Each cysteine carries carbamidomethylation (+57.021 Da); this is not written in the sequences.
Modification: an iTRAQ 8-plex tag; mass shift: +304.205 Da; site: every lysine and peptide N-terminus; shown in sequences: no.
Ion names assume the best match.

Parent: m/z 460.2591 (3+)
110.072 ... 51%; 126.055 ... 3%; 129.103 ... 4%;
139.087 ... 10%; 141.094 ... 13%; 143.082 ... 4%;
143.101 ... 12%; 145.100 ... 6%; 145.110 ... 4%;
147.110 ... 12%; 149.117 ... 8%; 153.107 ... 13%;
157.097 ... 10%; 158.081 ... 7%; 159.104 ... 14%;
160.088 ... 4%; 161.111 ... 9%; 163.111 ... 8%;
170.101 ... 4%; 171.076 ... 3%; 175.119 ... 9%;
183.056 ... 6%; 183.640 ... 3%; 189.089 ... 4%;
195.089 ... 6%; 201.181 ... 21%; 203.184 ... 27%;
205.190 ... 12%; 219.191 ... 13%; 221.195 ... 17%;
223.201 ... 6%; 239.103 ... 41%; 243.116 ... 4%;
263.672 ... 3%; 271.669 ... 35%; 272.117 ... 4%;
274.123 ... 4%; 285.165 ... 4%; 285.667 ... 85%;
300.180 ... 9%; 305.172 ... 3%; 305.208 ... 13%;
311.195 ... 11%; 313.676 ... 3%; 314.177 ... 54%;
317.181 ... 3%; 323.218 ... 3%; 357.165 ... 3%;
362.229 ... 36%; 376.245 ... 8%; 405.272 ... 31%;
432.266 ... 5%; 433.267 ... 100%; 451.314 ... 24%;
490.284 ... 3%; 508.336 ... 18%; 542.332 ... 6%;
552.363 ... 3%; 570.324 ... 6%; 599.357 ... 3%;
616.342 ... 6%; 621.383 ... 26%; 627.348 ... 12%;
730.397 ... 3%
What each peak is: 451.314 -> y1 +K, 508.336 -> y2 +G, 621.383 -> y3 +P[Oxidation], 311.195 -> y3^2, 362.229 -> b1 +G, 433.267 -> b2 +A, 570.324 -> b3 +H, 285.667 -> b3^2, 627.348 -> b4 +G, 314.177 -> b4^2, 305.172 -> b4-H2O^2, 405.272 -> a2, 542.332 -> a3, 599.357 -> a4, 171.076 -> internal P[Oxidation]G, 110.072 -> imm. H, 305.208 -> whole tag
Candidates, best first:
- GAHGMP[Oxidation]GK 0.98
Precursor mass error: -6.8 ppm | Matched intensity: 54% | Cleavages seen: 7 of 7 | Order not shown by the fragments: none

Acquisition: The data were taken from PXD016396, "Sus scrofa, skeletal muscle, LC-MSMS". Sampled organism(s): Sus scrofa domesticus. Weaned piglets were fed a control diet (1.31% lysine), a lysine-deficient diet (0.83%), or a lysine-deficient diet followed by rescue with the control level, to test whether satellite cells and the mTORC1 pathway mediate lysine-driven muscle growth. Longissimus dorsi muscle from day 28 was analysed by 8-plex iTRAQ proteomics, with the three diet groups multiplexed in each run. Experimental condition: run type: fraction series; strain: Duroc x Landrace x Large White crossbred; material: longissimus dorsi skeletal muscle; multiplexed diets: control (1.31% lysine), lysine deficiency (0.83% lysine), lysine rescue, pooled reference; fraction: 12. Enzymatic digestion was performed using trypsin. Instrument and fragmentation method: Orbitrap Fusion, HCD.